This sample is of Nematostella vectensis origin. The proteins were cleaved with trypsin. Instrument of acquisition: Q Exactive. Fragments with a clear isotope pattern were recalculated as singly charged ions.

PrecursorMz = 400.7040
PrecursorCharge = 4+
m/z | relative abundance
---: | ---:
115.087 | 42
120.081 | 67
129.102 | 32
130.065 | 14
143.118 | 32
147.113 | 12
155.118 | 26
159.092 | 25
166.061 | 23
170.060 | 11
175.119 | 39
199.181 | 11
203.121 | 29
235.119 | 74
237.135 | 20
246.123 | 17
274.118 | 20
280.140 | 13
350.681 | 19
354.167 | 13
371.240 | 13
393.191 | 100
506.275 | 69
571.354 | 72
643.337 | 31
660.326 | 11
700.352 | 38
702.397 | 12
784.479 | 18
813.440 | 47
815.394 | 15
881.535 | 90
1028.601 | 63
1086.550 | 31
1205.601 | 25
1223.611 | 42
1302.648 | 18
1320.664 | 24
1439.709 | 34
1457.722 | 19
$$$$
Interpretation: (carb)-VHPHSWLGHISMR (0.75)
Assigned peaks: 115.087 = a1 | 159.092 = immonium W | 175.119 = y1 | 235.119 = internal HP | 246.123 = internal SW-28 | 274.118 = internal SW | 280.140 = b2 | 350.681 = y6^2+ | 393.191 = y3 | 506.275 = y4 | 643.337 = y5 | 700.352 = y6 | 813.440 = y7 | 1086.550 = y9 | 1205.601 = y10-18 | 1223.611 = y10 | 1302.648 = y11-18 | 1320.664 = y11 | 1439.709 = y12-18 | 1457.722 = y12